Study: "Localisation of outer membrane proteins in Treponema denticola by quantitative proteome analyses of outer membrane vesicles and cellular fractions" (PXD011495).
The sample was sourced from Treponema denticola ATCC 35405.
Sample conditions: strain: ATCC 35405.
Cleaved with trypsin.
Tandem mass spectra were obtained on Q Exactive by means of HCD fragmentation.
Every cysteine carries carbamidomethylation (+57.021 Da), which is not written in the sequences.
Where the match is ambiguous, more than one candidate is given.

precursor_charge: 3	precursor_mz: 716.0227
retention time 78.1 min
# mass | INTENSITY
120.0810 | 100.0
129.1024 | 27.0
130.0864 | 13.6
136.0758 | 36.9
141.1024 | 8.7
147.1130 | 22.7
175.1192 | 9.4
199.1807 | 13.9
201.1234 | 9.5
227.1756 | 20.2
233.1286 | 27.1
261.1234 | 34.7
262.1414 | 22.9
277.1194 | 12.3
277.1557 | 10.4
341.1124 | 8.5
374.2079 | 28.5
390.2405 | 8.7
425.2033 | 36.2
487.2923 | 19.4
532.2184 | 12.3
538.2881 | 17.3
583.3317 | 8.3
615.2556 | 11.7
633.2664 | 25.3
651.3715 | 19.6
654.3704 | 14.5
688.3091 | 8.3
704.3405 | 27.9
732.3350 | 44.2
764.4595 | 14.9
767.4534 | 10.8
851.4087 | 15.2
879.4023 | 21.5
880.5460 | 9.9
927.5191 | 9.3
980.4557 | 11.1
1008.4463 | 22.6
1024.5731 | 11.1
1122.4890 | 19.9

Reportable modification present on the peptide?
Modifications to report: none.

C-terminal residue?
K, that is, lysine.

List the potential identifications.
1. DRMETVFENPYILIYDK: 0.99

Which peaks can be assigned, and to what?
* 120.0810 = F immonium
* 732.3350 = b(6)+
* 136.0758 = Y immonium
* 425.2033 = y(3)+
* 261.1234 = internal-PY
* 374.2079 = internal-PYI
* 704.3405 = a(6)+
* 233.1286 = internal-PY-CO
* 129.1024 = y(1)-H2O+
* 633.2664 = b(5)+
* 262.1414 = y(2)+
* 147.1130 = y(1)+
* 1008.4463 = b(8)+
* 879.4023 = b(7)+
* 227.1756 = internal-IL
* 1122.4890 = b(9)+
* 651.3715 = y(5)+
* 487.2923 = internal-PYIL
* 538.2881 = y(4)+
* 851.4087 = a(7)+
* 764.4595 = y(6)+
* 199.1807 = internal-IL-CO
* 130.0864 = y(1)-NH3+
* 532.2184 = b(4)+
* 277.1194 = internal-FE
* 615.2556 = b(5)-H2O+
* 1024.5731 = y(8)+
* 980.4557 = a(8)+
* 277.1557 = internal-YI
* 201.1234 = internal-TV
* 927.5191 = y(7)+
* 390.2405 = internal-YIL

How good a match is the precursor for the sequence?
The theoretical m/z is 716.0224, which gives an error of +0.5 ppm.

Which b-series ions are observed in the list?
b4, b5, b6, b7, b8 and b9.

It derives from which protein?
Chaperonin GroEL (groEL, Q73NH7), residues 208 to 224.